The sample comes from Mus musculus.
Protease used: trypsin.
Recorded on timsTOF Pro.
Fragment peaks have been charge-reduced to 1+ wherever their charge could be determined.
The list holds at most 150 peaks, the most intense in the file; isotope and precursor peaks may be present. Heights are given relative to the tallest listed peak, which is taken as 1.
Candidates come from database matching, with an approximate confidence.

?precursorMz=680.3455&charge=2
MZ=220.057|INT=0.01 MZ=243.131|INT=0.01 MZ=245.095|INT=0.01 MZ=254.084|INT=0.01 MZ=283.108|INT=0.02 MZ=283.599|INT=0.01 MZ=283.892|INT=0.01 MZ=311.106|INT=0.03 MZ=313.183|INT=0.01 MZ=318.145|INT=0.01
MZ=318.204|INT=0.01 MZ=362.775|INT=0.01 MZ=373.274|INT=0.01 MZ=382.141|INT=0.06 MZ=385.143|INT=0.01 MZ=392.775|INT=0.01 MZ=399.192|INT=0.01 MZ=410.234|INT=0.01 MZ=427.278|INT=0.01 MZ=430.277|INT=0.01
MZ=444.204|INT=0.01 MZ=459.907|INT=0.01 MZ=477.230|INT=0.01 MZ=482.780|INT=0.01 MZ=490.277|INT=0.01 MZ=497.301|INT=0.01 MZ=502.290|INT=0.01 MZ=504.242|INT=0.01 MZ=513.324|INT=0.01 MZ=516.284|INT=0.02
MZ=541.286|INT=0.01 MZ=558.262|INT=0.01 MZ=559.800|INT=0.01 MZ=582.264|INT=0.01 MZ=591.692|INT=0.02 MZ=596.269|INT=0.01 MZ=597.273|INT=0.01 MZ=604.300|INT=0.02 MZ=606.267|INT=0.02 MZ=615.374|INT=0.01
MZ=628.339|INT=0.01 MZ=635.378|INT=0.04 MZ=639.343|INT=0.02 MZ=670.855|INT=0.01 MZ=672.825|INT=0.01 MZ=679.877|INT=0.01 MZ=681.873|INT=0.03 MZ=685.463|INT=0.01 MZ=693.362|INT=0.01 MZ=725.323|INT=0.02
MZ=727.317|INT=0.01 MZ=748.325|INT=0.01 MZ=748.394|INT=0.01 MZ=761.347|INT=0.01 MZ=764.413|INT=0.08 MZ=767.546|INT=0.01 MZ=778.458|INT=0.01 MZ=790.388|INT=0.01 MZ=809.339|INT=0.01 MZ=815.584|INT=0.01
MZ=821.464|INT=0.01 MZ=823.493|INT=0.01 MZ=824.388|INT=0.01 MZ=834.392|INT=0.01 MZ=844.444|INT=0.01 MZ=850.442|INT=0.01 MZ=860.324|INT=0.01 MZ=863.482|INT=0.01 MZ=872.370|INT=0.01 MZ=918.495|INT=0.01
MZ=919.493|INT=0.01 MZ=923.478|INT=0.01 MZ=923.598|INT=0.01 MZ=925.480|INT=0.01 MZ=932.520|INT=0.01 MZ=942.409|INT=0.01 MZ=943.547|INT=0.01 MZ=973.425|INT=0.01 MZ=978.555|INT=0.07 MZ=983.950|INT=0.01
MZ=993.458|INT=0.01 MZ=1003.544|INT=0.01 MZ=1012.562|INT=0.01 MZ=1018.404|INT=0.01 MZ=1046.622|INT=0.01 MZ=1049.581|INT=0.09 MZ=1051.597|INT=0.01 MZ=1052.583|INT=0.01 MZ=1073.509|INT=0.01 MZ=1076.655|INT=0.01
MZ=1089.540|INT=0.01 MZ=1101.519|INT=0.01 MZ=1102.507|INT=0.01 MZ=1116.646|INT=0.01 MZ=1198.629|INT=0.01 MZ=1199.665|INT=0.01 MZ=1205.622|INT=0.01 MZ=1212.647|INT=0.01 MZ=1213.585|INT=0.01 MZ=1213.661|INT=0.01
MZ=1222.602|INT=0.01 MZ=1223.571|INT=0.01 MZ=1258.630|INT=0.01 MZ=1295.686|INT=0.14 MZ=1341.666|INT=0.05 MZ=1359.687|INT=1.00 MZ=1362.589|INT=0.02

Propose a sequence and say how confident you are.
M[Oxidation]YAK[hydroxyisobutyryl]EFDLLK (90%)

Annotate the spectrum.
- a2, 283.11
- b2, 311.11
- b3-CH4SO, 318.15
- y3, 373.27
- b3, 382.14
- y8-H2O++, 516.28
- b4, 596.27
- y5, 635.38
- b5, 725.32
- y6, 764.41
- b6, 872.37
- y7, 978.56
- y8, 1049.58
- y9, 1212.65
- b9, 1213.59
- y9 iso1, 1213.66
- precursor, 1359.69

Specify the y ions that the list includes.
y3, y5, y6, y7, y8 and y9.

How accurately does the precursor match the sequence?
Calc. m/z 680.3469, error -2.0 ppm.